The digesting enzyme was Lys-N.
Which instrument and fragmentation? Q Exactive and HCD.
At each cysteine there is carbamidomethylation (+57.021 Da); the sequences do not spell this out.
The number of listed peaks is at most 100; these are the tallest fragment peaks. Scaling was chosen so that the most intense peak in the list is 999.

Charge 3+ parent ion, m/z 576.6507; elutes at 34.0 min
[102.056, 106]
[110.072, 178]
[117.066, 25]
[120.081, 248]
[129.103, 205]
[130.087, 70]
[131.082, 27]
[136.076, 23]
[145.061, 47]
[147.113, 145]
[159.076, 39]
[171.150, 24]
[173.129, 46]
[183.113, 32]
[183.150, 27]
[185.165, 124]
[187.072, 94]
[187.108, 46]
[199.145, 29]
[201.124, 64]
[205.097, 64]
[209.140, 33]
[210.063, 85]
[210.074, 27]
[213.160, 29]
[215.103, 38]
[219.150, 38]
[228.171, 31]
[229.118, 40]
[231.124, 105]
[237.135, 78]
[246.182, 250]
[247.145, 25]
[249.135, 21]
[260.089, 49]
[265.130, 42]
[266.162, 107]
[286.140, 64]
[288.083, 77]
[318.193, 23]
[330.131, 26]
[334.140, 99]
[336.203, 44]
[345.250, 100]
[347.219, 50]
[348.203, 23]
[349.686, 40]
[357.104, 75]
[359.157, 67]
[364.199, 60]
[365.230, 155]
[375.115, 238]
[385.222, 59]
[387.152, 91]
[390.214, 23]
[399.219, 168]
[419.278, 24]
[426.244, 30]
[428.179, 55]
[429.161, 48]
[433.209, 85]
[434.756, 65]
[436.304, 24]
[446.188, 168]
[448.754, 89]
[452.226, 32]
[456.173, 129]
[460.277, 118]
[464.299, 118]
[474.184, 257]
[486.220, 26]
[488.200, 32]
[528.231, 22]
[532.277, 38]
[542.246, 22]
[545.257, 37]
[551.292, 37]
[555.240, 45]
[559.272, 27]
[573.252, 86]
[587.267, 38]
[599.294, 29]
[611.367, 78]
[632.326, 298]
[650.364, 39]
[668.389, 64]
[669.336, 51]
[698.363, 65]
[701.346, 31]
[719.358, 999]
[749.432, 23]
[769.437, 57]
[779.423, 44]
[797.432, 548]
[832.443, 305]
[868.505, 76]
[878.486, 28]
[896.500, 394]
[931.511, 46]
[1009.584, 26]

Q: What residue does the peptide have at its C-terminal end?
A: That is lysine (K).

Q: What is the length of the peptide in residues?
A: The peptide is 16 residues long.

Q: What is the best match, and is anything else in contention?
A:
1) KHVVFGEVISGDDVVK (prob. 0.99)

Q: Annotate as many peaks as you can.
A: 719.358 (y7), 797.432 (b7), 896.500 (b8), 832.443 (y8), 632.326 (y6), 246.182 (y2), 120.081 (immonium F), 375.115 (int(SGDD)), 129.103 (y1-H2O), 110.072 (immonium H), 399.219 (b7(2+)), 365.230 (b3), 147.113 (y1), 185.165 (int(VI-CO)), 464.299 (b4), 460.277 (y4), 266.162 (b2), 102.056 (immonium E), 345.250 (y3), 334.140 (int(FGE)), 187.072 (int(GE)), 387.152 (int(GDDV)), 448.754 (b8(2+)), 433.209 (int(VFGE)), 237.135 (int(HV)), 611.367 (b5), 288.083 (int(GDD)), 868.505 (a8), 130.087 (y1-NH3), 286.140 (int(GEV)), 205.097 (int(FG)), 201.124 (int(IS)), 668.389 (b6), 769.437 (a7), 347.219 (b3-H2O), 260.089 (int(SGD)), 145.061 (int(SG)), 173.129 (y3(2+)), 931.511 (y9), 187.108 (int(DV-CO)), 336.203 (int(HVV)), 779.423 (b7-H2O), 229.118 (int(EV)), 159.076 (int(GE-CO)), 219.150 (int(VF-CO)), 215.103 (int(DV)), 209.140 (int(HV-CO)), 183.113 (int(IS-H2O)), 228.171 (y2-H2O), 701.346 (y7-H2O), 199.145 (int(VV)), 213.160 (int(VI)), 878.486 (b8-H2O), 330.131 (int(DDV)), 1009.584 (b9), 247.145 (int(VF)), 117.066 (int(SG-CO)), 171.150 (int(VV-CO)), 436.304 (a4), 390.214 (b7-H2O(2+)), 348.203 (b3-NH3), 249.135 (b2-NH3)